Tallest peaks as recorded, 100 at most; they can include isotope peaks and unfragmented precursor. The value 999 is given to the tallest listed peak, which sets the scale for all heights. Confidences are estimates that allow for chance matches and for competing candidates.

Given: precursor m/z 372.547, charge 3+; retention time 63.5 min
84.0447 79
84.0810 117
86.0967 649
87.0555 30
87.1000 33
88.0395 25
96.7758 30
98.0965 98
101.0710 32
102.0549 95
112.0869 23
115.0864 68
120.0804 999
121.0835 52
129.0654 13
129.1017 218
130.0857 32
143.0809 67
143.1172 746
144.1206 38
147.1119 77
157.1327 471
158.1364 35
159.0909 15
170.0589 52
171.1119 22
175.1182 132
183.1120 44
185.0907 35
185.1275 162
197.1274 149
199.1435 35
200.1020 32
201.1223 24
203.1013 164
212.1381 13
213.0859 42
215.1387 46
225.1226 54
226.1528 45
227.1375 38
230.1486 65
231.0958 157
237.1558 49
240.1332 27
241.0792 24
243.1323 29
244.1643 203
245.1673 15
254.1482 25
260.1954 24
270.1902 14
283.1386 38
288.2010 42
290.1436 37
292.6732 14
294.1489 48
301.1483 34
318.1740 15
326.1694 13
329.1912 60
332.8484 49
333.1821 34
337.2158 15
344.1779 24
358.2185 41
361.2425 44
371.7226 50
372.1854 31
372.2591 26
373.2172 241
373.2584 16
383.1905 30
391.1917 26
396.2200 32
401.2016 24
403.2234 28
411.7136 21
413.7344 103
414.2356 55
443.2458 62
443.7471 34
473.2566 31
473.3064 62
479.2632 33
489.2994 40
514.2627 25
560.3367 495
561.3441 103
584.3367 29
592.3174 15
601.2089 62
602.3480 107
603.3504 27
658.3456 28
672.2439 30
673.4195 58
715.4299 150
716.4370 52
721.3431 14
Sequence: [Carbamidomethyl]-LTELETKPK 0.45 or [Carbamidomethyl]-ITELETKPK 0.45
These differ only by I and L, which have the same mass.
Fragment matches (best match):
ion	m/z
imm. E-18	84.0447
imm. K-17	84.0810
imm. L/I	86.0967
imm. L/I M+1	87.1000
imm. E	102.0549
y1-18	129.1017
y1-17	130.0857
a1	143.1172
a1 M+1	144.1206
y1	147.1119
b1	171.1119
y2-18	226.1528
y2-17	227.1375
y4^2	237.1558
y2	244.1643
y2 M+1	245.1673
b2-18	254.1482
y5-18^2	292.6732
internal TEL-18	326.1694
internal TEL	344.1779
y6^2	358.2185
b3-18	383.1905
b3	401.2016
y7-18^2	413.7344
y7-18^2 M+1	414.2356
y4	473.3064
y5-18	584.3367
y5	602.3480
y5 M+1	603.3504
y6	715.4299
y6 M+1	716.4370

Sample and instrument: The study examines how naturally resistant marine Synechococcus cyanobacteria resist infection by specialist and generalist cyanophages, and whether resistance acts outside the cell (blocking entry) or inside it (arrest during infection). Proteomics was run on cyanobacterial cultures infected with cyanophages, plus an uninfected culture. Conditions of this sample: organism: Synechococcus; treatment: cyanophage infection. Peptides were generated by digestion with trypsin. Acquisition details: instrument Q Exactive, fragmentation HCD.